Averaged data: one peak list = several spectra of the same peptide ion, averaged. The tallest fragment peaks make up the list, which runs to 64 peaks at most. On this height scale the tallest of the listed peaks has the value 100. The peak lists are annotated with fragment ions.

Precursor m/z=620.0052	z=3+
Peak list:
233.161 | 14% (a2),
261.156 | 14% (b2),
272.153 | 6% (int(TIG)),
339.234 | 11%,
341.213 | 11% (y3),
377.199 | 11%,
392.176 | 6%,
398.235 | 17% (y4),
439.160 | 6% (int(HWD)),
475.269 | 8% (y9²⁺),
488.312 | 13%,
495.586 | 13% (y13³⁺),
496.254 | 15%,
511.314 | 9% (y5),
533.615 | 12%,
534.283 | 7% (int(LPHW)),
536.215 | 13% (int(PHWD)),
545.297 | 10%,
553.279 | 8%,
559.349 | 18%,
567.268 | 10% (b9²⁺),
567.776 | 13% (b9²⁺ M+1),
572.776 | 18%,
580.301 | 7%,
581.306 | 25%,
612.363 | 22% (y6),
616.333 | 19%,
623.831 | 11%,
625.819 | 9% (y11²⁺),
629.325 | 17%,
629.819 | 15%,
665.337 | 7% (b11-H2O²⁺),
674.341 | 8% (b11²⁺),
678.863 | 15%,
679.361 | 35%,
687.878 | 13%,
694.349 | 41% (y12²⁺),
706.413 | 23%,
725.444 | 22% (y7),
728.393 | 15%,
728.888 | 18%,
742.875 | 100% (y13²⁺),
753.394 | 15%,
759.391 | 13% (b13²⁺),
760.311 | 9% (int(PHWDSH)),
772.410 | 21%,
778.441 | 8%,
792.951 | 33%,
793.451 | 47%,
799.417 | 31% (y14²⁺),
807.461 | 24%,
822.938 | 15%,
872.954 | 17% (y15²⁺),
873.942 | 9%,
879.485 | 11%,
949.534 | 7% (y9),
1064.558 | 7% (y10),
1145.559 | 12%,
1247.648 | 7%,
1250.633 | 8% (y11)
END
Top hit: IFLPHWDSHITIGPPK - 99%
Mods: none
Formula: C90H132N22O21
Backbone bonds with an ion: 12 of 15
Residues whose order the peaks leave open: S8-H9, P14-K16

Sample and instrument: The origin of the sample is Zea mays. Fragmentation type: CID.